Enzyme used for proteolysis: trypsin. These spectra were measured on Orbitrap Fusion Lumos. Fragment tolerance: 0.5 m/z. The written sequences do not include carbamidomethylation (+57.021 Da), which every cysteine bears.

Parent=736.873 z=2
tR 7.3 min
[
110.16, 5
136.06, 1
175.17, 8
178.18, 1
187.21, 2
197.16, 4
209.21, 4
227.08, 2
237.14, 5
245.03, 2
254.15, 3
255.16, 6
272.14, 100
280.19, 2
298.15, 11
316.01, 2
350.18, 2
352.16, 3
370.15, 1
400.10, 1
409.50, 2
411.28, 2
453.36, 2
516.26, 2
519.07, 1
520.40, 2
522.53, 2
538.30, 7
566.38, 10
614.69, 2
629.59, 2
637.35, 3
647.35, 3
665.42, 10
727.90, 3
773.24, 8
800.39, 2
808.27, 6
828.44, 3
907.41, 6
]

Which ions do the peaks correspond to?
[(175.17, "y1+ +R"), (272.14, "y2+ +P"), (516.26, "y4+ +ED"), (808.27, "y6+ +YE"), (907.41, "y7+ +V"), (566.38, "b5+"), (665.42, "b6+ +V"), (828.44, "b7+ +Y"), (254.15, "y2-H2O+"), (255.16, "y2-NH3+"), (197.16, "b2-H2O+"), (298.15, "b3-H2O+"), (411.28, "b4-H2O+"), (647.35, "b6-H2O+"), (187.21, "a2+"), (538.30, "a5+"), (637.35, "a6+"), (727.90, "p-H2O++"), (110.16, "imm(H)"), (136.06, "imm(Y)")]

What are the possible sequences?
  LTTLHVYEEDPR (0.99)

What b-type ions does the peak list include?
b5, b6 and b7.

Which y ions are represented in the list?
y1, y2, y4, y6 and y7.

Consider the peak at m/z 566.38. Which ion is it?
Assignment for m/z 566.38: b5+, i.e. the first 5 residues (LTTLH), charge 1+.